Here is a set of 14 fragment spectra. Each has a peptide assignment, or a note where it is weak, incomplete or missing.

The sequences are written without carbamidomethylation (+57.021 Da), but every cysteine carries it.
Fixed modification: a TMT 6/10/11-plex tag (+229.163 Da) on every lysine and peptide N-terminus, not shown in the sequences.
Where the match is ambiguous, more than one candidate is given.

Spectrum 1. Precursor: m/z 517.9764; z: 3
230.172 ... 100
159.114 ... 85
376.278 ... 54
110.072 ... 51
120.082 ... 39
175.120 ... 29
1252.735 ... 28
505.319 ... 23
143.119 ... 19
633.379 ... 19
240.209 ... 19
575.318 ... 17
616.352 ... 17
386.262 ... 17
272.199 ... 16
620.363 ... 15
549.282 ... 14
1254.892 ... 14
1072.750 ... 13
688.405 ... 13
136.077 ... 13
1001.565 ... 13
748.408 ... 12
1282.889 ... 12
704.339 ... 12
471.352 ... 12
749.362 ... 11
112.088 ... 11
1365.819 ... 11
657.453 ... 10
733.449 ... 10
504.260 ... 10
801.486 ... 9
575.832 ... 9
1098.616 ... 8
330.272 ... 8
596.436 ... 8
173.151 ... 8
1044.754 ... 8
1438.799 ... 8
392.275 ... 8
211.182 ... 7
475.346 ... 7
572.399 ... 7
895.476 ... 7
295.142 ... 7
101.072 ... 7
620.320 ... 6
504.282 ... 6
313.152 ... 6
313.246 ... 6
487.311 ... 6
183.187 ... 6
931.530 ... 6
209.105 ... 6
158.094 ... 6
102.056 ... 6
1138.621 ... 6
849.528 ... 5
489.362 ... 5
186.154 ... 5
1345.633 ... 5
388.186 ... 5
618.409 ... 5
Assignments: none made
Top hit: unidentified

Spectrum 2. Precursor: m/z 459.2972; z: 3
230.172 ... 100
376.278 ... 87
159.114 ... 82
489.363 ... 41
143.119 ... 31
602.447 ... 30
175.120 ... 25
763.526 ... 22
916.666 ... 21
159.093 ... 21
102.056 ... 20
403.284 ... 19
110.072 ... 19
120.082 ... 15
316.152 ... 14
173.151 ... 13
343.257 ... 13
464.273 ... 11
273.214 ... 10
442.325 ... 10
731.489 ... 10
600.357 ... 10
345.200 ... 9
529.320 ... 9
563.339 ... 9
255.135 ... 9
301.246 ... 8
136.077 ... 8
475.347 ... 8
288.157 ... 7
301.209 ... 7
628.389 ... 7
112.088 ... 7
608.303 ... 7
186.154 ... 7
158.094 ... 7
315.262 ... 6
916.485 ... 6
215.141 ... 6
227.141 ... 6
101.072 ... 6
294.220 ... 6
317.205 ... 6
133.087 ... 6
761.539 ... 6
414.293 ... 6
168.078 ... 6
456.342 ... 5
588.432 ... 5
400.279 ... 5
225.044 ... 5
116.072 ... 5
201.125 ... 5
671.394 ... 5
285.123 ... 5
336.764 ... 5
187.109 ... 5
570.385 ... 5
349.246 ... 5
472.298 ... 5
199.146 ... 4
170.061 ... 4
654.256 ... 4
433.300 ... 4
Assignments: none made
Top hit: unknown

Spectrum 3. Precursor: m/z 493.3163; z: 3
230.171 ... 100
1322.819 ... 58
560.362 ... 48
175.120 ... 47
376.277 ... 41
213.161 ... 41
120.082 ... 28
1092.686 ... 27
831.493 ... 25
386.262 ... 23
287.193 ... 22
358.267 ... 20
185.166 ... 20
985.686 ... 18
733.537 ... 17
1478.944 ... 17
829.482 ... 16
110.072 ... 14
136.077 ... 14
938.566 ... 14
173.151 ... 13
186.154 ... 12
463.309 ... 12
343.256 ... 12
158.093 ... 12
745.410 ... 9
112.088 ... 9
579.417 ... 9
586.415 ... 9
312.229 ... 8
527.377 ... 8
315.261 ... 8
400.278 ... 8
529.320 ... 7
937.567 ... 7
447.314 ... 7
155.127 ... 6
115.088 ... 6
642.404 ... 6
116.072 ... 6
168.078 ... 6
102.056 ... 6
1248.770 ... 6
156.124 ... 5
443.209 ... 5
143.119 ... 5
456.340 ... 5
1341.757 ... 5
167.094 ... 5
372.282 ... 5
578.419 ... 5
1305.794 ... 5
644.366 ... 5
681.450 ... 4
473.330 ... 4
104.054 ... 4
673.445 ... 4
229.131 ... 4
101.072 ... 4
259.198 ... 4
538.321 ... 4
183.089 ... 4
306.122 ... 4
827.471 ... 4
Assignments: none made
Top hit: none found

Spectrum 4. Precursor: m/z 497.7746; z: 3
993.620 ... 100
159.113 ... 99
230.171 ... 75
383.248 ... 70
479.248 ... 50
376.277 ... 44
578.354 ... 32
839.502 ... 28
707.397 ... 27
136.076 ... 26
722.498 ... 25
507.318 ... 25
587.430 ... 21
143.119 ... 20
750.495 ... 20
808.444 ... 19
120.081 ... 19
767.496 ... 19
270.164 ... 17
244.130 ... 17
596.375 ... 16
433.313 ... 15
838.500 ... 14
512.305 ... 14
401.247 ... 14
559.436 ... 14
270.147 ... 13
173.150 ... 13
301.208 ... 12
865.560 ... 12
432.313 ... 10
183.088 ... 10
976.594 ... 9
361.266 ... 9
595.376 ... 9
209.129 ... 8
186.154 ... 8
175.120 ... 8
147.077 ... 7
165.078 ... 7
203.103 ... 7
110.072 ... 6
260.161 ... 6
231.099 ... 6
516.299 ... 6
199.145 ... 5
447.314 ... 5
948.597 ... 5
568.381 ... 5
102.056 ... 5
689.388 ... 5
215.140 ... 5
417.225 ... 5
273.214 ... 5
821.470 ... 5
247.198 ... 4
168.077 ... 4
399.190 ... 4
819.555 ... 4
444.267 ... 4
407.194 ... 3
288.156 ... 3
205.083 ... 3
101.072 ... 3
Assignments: none made
Top hit: none found

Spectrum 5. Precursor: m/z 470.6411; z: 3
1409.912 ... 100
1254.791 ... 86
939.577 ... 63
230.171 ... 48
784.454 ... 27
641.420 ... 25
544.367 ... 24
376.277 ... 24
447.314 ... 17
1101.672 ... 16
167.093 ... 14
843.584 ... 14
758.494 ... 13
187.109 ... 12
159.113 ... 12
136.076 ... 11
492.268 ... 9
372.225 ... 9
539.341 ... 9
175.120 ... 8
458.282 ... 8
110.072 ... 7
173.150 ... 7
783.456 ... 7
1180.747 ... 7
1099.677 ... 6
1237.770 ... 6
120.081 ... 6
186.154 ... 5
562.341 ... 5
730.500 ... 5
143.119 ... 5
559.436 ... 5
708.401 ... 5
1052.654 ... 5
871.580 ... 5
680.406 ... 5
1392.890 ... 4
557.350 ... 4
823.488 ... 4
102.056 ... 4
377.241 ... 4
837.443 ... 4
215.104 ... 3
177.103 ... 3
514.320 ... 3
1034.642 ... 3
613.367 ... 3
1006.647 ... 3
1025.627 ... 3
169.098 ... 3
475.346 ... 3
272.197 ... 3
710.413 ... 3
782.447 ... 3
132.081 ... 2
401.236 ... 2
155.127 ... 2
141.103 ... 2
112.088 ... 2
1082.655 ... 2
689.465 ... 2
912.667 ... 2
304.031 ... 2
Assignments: 376.277 (y1), 539.341 (y2), 514.320 (b4), 871.580 (b5), 1034.642 (b6), 843.584 (a5), 1006.647 (a6), 1409.912 (parent), 136.076 (imm. Y), 230.171 (cleaved tag)
Top hit: VAGGKYK
Match probability: 0.35
Runners-up: another sequence or form, 0.65

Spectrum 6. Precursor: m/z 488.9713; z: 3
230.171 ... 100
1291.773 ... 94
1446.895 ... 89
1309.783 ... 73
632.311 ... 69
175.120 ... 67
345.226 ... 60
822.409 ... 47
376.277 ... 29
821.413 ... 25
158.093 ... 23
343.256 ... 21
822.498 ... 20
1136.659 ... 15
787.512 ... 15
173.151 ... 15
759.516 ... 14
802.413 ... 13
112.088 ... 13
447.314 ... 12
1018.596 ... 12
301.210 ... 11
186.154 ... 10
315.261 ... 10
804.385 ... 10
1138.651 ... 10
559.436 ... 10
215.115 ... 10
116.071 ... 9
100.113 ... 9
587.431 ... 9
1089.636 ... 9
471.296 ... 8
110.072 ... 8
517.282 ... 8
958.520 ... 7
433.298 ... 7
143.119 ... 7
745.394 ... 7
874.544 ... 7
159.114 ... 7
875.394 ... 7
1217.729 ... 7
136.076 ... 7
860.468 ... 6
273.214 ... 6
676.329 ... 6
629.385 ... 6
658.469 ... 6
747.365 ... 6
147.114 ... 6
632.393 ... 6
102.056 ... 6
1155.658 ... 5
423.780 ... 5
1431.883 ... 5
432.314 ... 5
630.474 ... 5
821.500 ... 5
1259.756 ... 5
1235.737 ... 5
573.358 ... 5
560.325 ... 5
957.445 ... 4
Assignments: none made
Top hit: no peptide assigned

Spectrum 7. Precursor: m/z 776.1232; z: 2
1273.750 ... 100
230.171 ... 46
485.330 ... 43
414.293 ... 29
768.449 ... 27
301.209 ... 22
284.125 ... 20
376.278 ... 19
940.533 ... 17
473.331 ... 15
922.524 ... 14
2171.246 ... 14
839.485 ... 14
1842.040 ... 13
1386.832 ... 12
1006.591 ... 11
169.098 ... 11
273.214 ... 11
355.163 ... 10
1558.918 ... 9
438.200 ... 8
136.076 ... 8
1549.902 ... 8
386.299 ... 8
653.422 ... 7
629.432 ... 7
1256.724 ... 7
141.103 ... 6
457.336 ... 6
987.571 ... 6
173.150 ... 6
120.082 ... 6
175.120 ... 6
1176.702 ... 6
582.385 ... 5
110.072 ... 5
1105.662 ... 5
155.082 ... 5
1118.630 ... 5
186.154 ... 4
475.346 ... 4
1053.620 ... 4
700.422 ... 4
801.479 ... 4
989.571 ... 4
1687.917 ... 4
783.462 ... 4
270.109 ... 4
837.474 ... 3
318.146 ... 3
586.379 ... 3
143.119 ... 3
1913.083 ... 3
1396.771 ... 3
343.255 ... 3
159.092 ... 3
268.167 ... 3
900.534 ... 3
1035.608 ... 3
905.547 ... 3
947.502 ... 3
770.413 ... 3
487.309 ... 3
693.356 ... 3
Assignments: none made
Top hit: no peptide assigned

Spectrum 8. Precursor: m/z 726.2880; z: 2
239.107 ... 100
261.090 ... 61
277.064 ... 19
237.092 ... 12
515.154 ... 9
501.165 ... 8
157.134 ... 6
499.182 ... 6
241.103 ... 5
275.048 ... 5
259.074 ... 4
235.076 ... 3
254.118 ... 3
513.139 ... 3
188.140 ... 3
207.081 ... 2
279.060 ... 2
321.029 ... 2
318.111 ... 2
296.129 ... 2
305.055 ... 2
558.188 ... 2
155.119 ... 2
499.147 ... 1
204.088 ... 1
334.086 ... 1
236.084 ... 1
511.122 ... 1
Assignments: none made
Top hit: no peptide assigned

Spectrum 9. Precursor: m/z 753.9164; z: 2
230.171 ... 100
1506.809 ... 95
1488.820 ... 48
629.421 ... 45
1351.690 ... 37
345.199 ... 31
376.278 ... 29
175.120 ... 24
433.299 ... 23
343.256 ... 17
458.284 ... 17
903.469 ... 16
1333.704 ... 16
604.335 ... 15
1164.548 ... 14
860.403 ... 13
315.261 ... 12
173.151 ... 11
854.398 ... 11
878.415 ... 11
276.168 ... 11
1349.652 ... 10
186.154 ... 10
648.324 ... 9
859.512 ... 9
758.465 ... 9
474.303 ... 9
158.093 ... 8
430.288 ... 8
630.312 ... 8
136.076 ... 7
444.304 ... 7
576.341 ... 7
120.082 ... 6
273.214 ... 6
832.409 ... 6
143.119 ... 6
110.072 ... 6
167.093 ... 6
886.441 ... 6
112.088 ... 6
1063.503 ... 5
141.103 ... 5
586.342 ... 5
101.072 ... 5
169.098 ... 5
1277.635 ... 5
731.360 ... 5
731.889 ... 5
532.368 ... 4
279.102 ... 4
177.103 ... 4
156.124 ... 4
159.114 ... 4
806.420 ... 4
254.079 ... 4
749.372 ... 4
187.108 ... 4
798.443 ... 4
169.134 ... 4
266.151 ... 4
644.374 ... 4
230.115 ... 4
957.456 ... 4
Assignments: none made
Top hit: unknown

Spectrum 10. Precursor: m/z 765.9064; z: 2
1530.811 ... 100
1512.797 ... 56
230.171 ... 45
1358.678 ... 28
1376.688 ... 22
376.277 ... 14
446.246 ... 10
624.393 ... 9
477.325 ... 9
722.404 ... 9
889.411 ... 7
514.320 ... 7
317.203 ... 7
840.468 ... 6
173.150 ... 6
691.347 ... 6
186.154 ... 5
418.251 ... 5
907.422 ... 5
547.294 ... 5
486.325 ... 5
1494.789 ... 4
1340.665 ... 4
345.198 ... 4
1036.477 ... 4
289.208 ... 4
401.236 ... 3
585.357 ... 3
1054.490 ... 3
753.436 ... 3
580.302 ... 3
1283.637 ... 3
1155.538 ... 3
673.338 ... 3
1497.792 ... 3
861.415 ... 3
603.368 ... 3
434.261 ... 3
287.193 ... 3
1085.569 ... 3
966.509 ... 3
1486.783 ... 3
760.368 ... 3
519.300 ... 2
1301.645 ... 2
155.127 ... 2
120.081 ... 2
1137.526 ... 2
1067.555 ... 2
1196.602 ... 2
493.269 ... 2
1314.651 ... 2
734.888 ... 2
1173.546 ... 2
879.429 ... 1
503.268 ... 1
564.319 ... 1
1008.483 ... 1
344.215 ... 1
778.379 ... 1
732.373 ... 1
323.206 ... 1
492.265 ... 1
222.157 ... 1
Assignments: none made
Top hit: none found

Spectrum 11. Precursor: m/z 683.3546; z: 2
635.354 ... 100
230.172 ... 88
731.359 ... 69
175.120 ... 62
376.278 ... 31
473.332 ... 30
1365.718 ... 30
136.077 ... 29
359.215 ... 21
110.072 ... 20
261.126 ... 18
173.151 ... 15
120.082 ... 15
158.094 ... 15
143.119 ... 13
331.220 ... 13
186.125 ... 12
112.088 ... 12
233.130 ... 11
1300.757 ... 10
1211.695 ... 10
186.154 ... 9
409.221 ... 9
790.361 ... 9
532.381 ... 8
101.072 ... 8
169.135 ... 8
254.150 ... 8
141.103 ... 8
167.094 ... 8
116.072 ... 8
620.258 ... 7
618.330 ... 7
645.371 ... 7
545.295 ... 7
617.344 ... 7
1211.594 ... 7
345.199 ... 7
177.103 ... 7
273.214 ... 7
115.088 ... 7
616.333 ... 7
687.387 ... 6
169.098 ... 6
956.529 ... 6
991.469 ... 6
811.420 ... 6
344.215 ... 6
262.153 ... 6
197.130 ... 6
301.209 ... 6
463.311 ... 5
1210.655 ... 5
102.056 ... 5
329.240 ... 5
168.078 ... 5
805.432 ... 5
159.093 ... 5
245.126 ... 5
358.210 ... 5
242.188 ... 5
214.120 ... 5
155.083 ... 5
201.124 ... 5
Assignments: 175.120 (y1), 262.153 (y2), 635.354 (y5), 359.215 (b1), 545.295 (b2), 616.333 (b3), 731.359 (b4), 991.469 (b6), 158.094 (y1-NH3), 245.126 (y2-NH3), 358.210 (y3-NH3), 617.344 (y5-H2O), 618.330 (y5-NH3), 331.220 (a1), 201.124 (int LS), 233.130 (int PY-CO), 261.126 (int PY), 102.056 (imm. E), 112.088 (imm. R-NH3), 136.077 (imm. Y), 159.093 (imm. W), 230.172 (cleaved tag)
Top hit: EWADPYLSR
Match probability: 0.95
Modified residues: only the fixed ones; Mass error: +1.4 ppm; Cleavages seen: 7 of 8

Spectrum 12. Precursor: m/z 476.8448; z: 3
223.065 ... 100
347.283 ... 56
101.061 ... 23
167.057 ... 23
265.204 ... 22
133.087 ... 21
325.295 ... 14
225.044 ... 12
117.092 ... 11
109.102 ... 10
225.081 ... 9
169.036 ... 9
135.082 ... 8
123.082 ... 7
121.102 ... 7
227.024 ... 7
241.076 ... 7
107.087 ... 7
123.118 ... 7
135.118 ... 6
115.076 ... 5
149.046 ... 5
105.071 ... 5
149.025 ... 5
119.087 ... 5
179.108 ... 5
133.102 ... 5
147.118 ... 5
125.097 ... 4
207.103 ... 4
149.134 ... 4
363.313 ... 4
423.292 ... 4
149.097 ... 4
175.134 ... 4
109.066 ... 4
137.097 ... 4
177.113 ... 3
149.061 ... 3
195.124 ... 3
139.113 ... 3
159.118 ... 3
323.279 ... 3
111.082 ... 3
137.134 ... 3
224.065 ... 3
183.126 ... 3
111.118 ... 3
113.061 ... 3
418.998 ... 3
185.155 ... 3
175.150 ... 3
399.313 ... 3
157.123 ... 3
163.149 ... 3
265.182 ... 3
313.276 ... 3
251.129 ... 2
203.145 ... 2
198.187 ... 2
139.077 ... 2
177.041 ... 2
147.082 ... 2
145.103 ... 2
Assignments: none made
Top hit: none found

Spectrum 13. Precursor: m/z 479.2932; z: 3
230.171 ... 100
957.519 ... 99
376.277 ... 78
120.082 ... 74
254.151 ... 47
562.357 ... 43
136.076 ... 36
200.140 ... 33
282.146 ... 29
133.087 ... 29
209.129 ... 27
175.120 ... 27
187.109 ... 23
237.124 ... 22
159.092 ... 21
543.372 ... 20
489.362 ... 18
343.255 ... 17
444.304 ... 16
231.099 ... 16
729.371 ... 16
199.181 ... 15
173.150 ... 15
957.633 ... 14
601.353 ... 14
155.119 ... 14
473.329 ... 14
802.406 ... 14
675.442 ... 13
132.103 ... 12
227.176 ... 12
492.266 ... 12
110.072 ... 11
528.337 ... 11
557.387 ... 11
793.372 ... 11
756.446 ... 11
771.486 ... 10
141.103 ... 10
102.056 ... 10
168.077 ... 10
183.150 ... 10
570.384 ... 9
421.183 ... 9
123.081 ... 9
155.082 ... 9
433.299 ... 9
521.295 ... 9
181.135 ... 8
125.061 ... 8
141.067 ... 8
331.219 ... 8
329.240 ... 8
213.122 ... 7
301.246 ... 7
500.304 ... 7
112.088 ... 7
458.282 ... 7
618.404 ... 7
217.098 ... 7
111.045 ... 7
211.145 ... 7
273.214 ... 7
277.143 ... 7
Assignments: none made
Top hit: none found

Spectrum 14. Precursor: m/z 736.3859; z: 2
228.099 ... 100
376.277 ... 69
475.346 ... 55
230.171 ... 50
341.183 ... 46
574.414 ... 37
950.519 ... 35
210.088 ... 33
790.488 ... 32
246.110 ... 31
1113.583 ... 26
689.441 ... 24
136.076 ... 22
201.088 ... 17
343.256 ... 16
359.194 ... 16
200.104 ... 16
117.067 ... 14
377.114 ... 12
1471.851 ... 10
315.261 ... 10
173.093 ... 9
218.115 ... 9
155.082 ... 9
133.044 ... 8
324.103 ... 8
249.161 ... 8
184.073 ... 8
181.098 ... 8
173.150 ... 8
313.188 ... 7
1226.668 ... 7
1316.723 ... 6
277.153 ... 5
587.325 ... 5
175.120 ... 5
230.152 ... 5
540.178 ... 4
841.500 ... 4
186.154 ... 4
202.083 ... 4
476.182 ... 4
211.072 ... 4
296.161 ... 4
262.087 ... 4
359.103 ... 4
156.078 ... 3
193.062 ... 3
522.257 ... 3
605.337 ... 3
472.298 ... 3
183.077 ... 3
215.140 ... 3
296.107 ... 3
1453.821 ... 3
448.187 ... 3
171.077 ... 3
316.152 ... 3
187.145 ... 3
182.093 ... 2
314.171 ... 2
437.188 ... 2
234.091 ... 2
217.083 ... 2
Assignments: none made
Top hit: no confident match

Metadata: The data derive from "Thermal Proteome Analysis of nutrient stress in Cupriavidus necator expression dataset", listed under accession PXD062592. Species sampled: Cupriavidus necator H16. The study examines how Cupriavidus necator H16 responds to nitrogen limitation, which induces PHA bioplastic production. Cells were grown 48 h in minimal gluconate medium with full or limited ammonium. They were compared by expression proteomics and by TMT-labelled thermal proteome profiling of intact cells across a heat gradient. Cells lysed in urea or heated over a 30–100 °C gradient then lysed; tryptic digestion, TMT-10plex labelling for thermal profiling; nano-LC C18, 300 min gradient; Q Exactive positive mode, top-12 DDA HCD; MaxQuant search. The peptides result from digestion with trypsin. The instrument used was Q Exactive. Where isotope peaks gave a fragment's charge, it was converted to its singly charged m/z.